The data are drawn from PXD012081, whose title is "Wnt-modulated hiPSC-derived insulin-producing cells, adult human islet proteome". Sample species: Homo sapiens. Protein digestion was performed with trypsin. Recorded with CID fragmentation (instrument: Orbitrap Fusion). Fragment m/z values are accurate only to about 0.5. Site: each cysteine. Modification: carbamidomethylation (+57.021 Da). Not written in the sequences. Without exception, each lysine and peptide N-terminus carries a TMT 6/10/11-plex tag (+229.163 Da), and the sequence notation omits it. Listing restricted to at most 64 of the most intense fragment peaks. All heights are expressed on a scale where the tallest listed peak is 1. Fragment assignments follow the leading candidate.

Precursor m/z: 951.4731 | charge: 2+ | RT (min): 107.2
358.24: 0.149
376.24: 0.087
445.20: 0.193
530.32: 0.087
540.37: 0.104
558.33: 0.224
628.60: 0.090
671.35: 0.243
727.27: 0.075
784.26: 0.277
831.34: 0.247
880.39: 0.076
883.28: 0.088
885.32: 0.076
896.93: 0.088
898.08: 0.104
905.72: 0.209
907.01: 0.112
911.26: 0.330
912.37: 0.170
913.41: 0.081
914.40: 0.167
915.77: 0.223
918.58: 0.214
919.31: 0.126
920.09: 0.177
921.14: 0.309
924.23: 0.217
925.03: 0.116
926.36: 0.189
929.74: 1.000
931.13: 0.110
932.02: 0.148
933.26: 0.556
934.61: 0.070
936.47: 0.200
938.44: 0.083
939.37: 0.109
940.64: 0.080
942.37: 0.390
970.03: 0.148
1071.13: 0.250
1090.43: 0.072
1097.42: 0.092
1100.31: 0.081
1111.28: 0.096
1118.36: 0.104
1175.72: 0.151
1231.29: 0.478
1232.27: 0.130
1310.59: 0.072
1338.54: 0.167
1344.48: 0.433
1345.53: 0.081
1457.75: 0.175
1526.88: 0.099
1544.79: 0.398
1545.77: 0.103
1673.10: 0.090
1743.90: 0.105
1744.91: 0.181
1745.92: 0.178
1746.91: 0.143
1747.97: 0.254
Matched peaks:
b1 358.24
b2 445.20
a3 530.32
b3-18 540.37
b3 558.33
b4 671.35
y6 727.27
y7 784.26
b5 831.34
b6-18 914.40
parent-18^2 942.37
a7 1090.43
b7 1118.36
b8 1175.72
y10 1231.29
y10 M+1 1232.27
a9 1310.59
b9 1338.54
y11 1344.48
y11 M+1 1345.53
y12 1457.75
y13 1544.79
y13 M+1 1545.77
Match: QSLLCTWGYSSNTR
Match confidence: 0.99
Calculated monoisotopic mass: 1900.9304 Da
Precursor mass error: +0.6 ppm
Backbone bonds with an ion: 8 of 13
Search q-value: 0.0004
Protein: F-box only protein 7 (FBXO7, Q9Y3I1)
Position in protein: 32-45
Taxon: Homo sapiens
Observed mass: 1900.932 Da